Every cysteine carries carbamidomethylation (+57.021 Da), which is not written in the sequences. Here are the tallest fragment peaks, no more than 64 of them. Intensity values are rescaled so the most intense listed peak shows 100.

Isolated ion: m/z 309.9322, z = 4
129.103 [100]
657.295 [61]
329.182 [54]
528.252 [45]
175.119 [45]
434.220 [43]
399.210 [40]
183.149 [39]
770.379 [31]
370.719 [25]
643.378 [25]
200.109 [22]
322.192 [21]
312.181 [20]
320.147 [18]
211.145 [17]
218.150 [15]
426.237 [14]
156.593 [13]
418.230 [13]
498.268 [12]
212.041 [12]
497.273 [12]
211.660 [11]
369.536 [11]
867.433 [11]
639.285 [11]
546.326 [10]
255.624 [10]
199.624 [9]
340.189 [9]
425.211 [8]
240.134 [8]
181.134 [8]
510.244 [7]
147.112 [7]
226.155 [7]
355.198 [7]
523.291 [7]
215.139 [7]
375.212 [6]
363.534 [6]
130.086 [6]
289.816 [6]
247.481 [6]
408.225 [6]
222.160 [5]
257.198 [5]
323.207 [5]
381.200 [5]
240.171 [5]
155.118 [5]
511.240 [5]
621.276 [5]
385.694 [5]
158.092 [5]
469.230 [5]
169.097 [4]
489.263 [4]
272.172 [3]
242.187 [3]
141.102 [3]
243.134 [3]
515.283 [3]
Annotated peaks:
175.12  y1
312.18  y2
156.59  y2(2+)
399.21  y3
200.11  y3(2+)
528.25  y4
657.30  y5
770.38  y6
385.69  y6(2+)
867.43  y7
434.22  y7(2+)
289.82  y7(3+)
498.27  y8(2+)
375.21  y9(3+)
242.19  b2
158.09  y1-17
381.20  y3-18
510.24  y4-18
255.62  y4-18(2+)
639.29  y5-18
320.15  y5-18(2+)
425.21  y7-18(2+)
489.26  y8-18(2+)
523.29  b9-17(2+)
183.15  internal PL-28
211.15  internal PL
215.14  internal LE-28
226.16  internal KP
243.13  internal LE
257.20  internal KK
340.19  internal PLE
469.23  internal PLEE
Proposed peptide: LKKPLEESHR
Posterior probability: 99%
Other possibilities: nothing close
Theoretical neutral mass: 1235.6986 Da
Intensity explained: 55%
Bond coverage: 9 of 9
Order not shown by the fragments: none

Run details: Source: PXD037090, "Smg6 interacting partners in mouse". Sample origin: Mus musculus. Recorded for this sample: material: testis lysate; treatment: immunoprecipitation with anti-SMG7. The protease used was trypsin. These are HCD spectra acquired on LTQ Orbitrap Elite.